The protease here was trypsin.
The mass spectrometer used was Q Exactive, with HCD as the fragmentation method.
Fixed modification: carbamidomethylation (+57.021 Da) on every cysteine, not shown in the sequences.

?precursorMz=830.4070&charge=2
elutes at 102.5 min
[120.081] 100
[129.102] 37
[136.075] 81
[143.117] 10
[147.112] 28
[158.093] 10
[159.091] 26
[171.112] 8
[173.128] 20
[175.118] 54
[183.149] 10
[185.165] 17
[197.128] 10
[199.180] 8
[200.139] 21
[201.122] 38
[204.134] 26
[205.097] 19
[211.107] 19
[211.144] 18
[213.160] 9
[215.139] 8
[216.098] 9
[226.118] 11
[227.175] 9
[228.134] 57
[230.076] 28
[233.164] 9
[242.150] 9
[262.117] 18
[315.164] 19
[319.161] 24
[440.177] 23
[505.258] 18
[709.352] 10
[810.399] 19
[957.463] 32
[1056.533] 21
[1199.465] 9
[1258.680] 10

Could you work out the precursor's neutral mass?
Mass (neutral) 1658.799 Da, computed as (m/z − 1.00728) × 2.

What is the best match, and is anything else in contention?
GGDINFVFTGFSVN[Deamidated]GK
Estimated confidence: high

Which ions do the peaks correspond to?
imm(F) at 120.081; y1-H2O at 129.102; y1 at 147.112; y2 at 204.134; b3 at 230.076; y3 at 319.161; b5-NH3 at 440.177; y5 at 505.258; y7 at 709.352; y8 at 810.399; y9 at 957.463; y10 at 1056.533

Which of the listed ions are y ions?
y1, y2, y3, y5, y7, y8, y9 and y10.